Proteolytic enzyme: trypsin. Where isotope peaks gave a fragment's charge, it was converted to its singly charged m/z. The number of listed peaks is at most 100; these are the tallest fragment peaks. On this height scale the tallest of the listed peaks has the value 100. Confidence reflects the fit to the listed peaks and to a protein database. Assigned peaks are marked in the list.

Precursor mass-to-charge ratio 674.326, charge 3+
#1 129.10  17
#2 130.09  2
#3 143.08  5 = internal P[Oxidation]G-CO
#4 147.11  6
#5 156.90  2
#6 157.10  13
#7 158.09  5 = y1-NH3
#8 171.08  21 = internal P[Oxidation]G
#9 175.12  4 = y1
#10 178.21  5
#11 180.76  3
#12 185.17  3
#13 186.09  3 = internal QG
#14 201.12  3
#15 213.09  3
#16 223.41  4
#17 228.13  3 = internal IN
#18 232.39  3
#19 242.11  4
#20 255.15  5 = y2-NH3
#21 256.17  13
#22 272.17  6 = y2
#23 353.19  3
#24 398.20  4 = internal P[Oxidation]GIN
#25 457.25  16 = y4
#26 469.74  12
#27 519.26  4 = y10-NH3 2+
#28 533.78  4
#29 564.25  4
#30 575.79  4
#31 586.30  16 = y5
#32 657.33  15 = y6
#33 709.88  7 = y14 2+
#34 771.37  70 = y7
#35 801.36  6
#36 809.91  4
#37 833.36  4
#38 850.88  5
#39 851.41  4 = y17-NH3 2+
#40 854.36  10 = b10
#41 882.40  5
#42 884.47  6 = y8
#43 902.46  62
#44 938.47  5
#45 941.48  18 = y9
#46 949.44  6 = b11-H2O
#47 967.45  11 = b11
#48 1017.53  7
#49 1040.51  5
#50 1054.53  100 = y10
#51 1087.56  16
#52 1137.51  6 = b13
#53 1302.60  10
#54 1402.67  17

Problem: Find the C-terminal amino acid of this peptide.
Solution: Arginine, i.e. R.

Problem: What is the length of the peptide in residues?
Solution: It has 21 residues.

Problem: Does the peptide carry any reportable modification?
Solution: Yes. Modification entry: oxidation on P12.

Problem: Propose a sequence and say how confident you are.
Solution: GSTGDQGPPGLP[Oxidation]GINAENAPR
Match confidence: 0.90

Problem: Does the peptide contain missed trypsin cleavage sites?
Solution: Missed cleavages: none.

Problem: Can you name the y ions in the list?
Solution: y1, y2, y4, y5, y6, y7, y8, y9, y10 and y14.